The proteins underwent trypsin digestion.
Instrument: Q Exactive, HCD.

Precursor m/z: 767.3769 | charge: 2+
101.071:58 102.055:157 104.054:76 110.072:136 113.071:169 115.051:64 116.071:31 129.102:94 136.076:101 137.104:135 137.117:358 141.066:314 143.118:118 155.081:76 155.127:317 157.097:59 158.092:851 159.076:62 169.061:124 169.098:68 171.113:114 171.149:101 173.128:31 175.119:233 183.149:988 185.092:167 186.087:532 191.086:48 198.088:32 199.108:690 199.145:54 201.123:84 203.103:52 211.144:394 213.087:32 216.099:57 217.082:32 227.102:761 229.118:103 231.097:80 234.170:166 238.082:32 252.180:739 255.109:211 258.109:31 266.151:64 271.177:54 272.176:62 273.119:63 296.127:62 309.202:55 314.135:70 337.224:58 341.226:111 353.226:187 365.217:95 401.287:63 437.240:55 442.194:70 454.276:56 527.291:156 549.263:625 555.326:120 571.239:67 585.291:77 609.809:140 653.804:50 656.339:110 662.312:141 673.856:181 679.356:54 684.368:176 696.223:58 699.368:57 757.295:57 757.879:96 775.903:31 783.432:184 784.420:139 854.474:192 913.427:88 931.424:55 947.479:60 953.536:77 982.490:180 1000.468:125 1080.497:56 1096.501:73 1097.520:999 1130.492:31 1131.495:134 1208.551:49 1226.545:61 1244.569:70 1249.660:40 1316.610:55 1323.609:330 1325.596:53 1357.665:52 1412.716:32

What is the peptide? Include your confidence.
PLPEPSEQEGESVK(+8) [0.99]

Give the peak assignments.
101.071 [Q immonium]; 102.055 [E immonium]; 137.117 [y1-H2O]; 155.127 [y1]; 183.149 [a2]; 211.144 [b2]; 314.135 [EPS internal]; 341.226 [y3]; 437.240 [b4]; 442.194 [PSEQ internal]; 527.291 [y5]; 549.263 [y10²⁺]; 571.239 [PSEQE internal]; 653.804 [y12-NH3²⁺]; 656.339 [y6]; 662.312 [y12²⁺]; 913.427 [y8]; 1000.468 [y9]; 1080.497 [y10-NH3]; 1097.520 [y10]; 1208.551 [y11-H2O]; 1323.609 [y12]

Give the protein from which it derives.
FLYWCH-type zinc finger-containing protein 1 (FLYWCH1, Q4VC44), residues 2 to 15; number of other genes with the same peptide: 1.